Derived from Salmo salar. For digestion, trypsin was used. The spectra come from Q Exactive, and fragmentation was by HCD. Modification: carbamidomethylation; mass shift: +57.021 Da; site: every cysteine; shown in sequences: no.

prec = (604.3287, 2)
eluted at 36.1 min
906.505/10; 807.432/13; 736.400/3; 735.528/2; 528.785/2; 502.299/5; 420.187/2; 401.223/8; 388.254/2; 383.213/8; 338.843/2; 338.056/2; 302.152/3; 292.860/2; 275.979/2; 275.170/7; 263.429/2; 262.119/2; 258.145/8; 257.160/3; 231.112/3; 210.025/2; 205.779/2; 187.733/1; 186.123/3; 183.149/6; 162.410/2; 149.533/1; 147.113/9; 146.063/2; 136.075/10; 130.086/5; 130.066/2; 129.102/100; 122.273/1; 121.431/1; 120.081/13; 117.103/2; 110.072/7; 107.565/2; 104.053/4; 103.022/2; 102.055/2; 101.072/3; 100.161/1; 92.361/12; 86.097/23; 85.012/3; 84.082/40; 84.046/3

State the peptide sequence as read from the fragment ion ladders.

Precursor neutral mass is 1206.643 Da (m/z 604.3287, charge state 2+).

y-ion ladder, read starting at the C-terminus, from H2O plus a proton (19.018):
y1 147.113: +128.095 = K
y2 275.170: +128.057 = Q
y3 388.254: +113.084 = L/I
y4 502.299: +114.045 = N
y6 736.400: +234.101 = a gap, perhaps A + Y, or F + S, or H + P
y7 807.432: +71.032 = A
y8 906.505: +99.073 = V
From: last y ion; to: whole peptide (MH+); difference: 301.15 = an unresolved gap

b series, reading in from the N-terminus, initial value a proton (1.007):
b ion 302.152: +301.145 = an unresolved gap
b ion 401.223: +99.071 = V

Partial sequence: <gap 301.145>VA<gap 234.101>NLQK. Read L as L or I.

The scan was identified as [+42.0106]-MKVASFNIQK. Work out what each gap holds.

Gap 301.145 -> [+42.0106]-MK (301.146)
Gap 234.101 -> SF (234.100)
The peptide's calculated mass is 1206.643 Da.

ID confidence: 99%
Annotated peaks:
* 147.11 = y1
* 275.17 = y2
* 388.25 = y3
* 502.30 = y4
* 736.40 = y6
* 807.43 = y7
* 906.51 = y8
* 302.15 = b2
* 401.22 = b3
* 129.10 = y1-H2O
* 130.09 = y1-NH3
* 257.16 = y2-H2O
* 258.15 = y2-NH3
* 383.21 = b3-H2O
* 146.06 = a1
* 420.19 = internal-ASFN
* 84.05 = Imm-Q-NH3
* 84.08 = Imm-K-NH3
* 86.10 = Imm-L/I
* 101.07 = Imm-Q
* 104.05 = Imm-M
* 120.08 = Imm-F